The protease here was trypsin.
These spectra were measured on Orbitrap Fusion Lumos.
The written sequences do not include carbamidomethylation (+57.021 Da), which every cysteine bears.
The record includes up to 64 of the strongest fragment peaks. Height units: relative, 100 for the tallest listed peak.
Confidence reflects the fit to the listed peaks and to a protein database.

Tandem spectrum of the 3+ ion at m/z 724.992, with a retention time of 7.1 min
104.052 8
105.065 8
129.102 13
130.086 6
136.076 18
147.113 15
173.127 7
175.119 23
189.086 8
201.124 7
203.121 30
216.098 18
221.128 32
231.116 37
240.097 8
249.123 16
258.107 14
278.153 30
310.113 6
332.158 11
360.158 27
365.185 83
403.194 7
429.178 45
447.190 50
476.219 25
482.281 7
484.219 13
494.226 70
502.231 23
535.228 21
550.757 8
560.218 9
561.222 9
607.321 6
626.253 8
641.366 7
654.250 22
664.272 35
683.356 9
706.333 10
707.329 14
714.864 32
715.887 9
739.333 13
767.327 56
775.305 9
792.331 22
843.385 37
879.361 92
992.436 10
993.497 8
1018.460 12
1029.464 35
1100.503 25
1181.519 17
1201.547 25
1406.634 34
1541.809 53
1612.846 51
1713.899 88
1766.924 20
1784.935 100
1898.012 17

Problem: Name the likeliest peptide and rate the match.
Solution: SQEDGHIPPGYISQEACER
How sure: near certain, 99%

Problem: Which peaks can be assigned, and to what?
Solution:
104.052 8 ?
105.065 8 ?
129.102 13 ?
130.086 6 ?
136.076 18 imm Y
147.113 15 ?
173.127 7 ?
175.119 23 y1
189.086 8 ?
201.124 7 ?
203.121 30 ?
216.098 18 b2
221.128 32 ?
231.116 37 ?
240.097 8 ?
249.123 16 ?
258.107 14 ?
278.153 30 ?
310.113 6 DGH internal
332.158 11 ?
360.158 27 ?
365.185 83 ?
403.194 7 ?
429.178 45 ?
447.190 50 ?
476.219 25 ?
482.281 7 ?
484.219 13 ?
494.226 70 ?
502.231 23 ?
535.228 21 y4
550.757 8 ?
560.218 9 ?
561.222 9 ?
607.321 6 ?
626.253 8 a6
641.366 7 ?
654.250 22 b6
664.272 35 y5
683.356 9 ?
706.333 10 ?
707.329 14 ?
714.864 32 ?
715.887 9 ?
739.333 13 a7
767.327 56 b7
775.305 9 y6-NH3
792.331 22 y6
843.385 37 ?
879.361 92 y7
992.436 10 y8
993.497 8 ?
1018.460 12 b10
1029.464 35 ?
1100.503 25 ?
1181.519 17 b11
1201.547 25 ?
1406.634 34 y12
1541.809 53 ?
1612.846 51 ?
1713.899 88 ?
1766.924 20 ?
1784.935 100 ?
1898.012 17 ?

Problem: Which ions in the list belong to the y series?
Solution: y1, y4, y5, y6, y7, y8 and y12.